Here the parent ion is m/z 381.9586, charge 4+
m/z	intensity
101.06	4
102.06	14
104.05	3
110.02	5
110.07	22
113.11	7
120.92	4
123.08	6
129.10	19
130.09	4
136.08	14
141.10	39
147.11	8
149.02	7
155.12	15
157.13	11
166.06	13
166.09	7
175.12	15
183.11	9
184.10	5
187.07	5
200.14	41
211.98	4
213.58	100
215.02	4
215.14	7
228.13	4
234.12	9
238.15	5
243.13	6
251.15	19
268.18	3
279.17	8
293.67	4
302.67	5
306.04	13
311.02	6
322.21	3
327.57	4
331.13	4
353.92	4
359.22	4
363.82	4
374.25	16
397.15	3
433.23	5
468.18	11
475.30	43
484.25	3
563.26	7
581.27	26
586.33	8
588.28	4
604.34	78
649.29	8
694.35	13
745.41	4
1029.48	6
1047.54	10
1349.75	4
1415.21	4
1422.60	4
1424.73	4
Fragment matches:
175.12 y1
374.25 y3
475.30 y4
238.15 y4^2
604.34 y5
302.67 y5^2
359.22 y6^2
1047.54 y10
433.23 y12^3
228.13 b2
586.33 y5-18
293.67 y5-18^2
200.14 a2
331.13 internal-GSDA
397.15 internal-HGSD
102.06 Imm-E
110.07 Imm-H
Match: NIIHGSDAIETAKR 99%
Modified residues: none
Formula: C64H109N21O22
Precursor error: -0.2 ppm
Backbone bonds with an ion: 7 of 13
Protein match: Nucleoside diphosphate kinase (ndk, P74494)
Position in protein: 112-125
Precursor neutral mass: 1523.805 Da
Residues the ladder does not order: N1-I2, I3-H4, G5-A8, A12-K13

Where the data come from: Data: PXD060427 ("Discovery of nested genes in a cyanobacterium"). Organism: Synechocystis sp. PCC 6803. Sample conditions: strain: PCC 6803 wild type; material: cells; genotype: wild type carrying rhamnose-inducible FLAG-tagged protein plasmid; medium: CD medium, high-density cultivation; time: 24 h after rhamnose induction; extract: anti-FLAG co-immunoprecipitation eluate. Proteolysis was carried out with trypsin. What were the spectra measured on? Q Exactive HF. Charge deconvolution was applied to those fragments whose charge was readable.